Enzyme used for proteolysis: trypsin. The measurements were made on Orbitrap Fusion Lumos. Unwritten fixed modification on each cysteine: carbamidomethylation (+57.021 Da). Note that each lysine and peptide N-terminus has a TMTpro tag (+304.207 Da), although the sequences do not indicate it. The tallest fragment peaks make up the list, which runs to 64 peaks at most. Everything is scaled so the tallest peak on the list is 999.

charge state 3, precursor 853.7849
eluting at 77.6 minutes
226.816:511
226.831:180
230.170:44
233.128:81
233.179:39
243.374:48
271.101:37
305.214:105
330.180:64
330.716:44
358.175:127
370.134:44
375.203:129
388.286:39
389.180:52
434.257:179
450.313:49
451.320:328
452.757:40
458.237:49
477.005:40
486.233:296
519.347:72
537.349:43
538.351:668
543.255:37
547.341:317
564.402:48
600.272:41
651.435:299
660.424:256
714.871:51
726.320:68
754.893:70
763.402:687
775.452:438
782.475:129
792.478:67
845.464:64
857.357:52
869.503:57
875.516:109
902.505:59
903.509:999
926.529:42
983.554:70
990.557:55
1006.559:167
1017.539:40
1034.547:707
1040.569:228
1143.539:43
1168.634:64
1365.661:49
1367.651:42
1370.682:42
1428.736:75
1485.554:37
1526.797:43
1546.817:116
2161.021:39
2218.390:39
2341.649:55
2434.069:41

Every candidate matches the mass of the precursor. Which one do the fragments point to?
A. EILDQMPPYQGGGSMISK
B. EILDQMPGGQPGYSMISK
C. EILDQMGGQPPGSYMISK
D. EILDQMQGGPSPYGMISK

Option A: EILDQMPPYQGGGSMISK. Compare the matched b and y ions: 18 for A, 14 for B, 11 for C and 11 for D.

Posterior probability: 99%
Peak identities:
451.320	y1
538.351	y2
651.435	y3
782.475	y4
869.503	y5
926.529	y6
983.554	y7
1040.569	y8
1168.634	y9
1428.736	y11
714.871	y11^2+
763.402	y12^2+
434.257	b1
547.341	b2
660.424	b3
775.452	b4
903.509	b5
1034.547	b6
754.893	y12-NH3^2+
519.347	a2
875.516	a5
1006.559	a6
358.175	int PPY
389.180	int PYQ
486.233	int PPYQ
543.255	int PPYQG
305.214	cleaved tag